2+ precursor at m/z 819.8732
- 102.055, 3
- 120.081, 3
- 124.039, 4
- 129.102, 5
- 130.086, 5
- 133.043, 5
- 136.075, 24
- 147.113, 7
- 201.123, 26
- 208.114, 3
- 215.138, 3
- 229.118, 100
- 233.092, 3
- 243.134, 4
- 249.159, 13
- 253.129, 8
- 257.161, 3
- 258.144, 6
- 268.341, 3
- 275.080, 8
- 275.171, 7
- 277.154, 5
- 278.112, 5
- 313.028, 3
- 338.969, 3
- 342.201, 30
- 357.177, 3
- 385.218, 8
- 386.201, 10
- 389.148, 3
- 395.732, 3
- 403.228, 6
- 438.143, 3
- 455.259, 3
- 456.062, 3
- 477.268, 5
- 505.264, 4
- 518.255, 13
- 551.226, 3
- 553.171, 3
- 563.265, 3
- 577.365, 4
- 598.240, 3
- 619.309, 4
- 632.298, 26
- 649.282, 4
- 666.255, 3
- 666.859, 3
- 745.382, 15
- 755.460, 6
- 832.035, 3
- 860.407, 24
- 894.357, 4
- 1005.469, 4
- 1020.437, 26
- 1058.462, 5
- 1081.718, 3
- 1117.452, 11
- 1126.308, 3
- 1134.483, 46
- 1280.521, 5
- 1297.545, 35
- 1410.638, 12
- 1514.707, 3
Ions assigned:
b2+ 229.118
y9+ 1134.483
y10+ 1297.545
b3+ 342.201
y8+ 1020.437
a2+ 201.123
y5+ 632.298
y7+ 860.407
imm. Y 136.075
y6+ 745.382
int LY-CO 249.159
y4+ 518.255
y11+ 1410.638
y9-NH3+ 1117.452
y3-NH3+ 386.201
y3-H2O+ 385.218
int NC(+57.02) 275.080
y1+ 147.113
y2+ 275.171
y2-NH3+ 258.144
y3+ 403.228
y1-H2O+ 129.102
int YN 278.112
y1-NH3+ 130.086
int LY 277.154
imm. C(cam) 133.043
y10-NH3+ 1280.521
a4+ 477.268
b7+ 894.357
int EL 243.134
b5+ 619.309
b4+ 505.264
y10++ 649.282
y2-H2O+ 257.161
int C(+57.02)DI 389.148
int YNC(+57.02)D 553.171
int LYNC(+57.02) 551.226
int YNC(+57.02) 438.143
int EL-CO 215.138
imm. E 102.055
Proposed peptide: VELYNC(+57.02)DINDQQK
Confidence: 99%
Next best: none in contention
Modified residues: carbamidomethylation on C6
Monoisotopic mass: 1637.7355 Da
Precursor error: -2.2 ppm
Cleavages seen: 11 of 12
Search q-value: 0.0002
Neutral mass: 1637.732 Da

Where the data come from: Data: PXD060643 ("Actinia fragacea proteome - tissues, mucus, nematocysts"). The sample material stems from Actinia fragacea. Experimental condition: material: nematocysts; extract: SDT buffer protein extract, trypsin digest. Proteolytic enzyme: trypsin. The mass spectrometer used for acquisition was Q Exactive HF.